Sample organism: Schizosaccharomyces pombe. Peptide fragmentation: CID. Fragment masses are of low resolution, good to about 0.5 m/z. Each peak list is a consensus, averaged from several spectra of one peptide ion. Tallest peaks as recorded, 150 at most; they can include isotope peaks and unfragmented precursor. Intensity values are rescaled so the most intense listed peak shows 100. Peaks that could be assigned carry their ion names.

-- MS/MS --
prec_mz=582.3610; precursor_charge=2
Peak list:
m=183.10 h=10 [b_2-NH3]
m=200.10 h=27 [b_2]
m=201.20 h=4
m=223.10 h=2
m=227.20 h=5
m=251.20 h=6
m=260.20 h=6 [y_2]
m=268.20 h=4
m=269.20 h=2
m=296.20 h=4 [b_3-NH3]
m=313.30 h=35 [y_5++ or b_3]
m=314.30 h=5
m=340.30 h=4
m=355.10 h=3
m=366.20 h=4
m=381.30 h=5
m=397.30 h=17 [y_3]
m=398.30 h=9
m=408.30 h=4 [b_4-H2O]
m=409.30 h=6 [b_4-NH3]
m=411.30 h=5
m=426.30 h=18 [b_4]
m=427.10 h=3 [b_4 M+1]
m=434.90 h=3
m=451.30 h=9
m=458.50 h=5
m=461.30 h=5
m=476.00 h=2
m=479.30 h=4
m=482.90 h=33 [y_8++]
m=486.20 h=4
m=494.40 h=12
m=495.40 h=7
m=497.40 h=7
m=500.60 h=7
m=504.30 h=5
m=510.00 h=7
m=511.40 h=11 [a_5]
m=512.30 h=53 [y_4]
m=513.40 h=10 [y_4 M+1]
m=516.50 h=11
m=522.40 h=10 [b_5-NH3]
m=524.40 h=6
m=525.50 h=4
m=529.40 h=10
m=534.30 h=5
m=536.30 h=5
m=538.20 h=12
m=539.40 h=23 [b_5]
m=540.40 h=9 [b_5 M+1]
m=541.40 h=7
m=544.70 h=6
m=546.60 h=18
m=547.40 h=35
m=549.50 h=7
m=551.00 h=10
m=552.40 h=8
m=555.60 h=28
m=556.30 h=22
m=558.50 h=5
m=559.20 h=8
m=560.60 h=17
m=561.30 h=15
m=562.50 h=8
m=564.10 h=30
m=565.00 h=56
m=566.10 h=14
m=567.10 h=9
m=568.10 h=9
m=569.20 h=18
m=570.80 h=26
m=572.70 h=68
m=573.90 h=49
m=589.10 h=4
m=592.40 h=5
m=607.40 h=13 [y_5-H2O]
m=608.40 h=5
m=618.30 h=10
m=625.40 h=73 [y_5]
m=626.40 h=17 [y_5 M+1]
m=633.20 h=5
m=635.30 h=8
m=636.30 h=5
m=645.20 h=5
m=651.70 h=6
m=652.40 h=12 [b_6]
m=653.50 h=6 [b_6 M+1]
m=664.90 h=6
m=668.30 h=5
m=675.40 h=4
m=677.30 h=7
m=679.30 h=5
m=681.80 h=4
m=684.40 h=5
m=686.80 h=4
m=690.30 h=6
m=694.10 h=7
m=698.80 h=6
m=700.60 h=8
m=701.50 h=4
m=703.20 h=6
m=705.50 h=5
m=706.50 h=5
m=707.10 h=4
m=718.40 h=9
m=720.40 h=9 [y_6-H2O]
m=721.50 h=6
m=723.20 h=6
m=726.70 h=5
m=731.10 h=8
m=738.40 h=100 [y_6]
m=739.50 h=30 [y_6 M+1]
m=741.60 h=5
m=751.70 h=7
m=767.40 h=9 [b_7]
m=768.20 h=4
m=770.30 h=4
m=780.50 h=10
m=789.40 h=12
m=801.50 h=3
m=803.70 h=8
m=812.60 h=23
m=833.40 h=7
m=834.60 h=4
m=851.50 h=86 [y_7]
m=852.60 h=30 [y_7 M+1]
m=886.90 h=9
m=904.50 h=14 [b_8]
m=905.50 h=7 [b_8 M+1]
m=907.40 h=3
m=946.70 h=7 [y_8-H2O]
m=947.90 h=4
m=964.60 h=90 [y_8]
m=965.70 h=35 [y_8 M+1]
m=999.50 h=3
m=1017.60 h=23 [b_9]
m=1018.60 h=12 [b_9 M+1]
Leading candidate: AQLLLLDHLK
Confidence: 0.99
Other contenders: none in contention
Molecular formula: C54H94N14O14
Theoretical neutral mass: 1162.7074 Da
Share of listed intensity explained: 47%
From protein: Serine O-succinyltransferase (cys2, Q10341)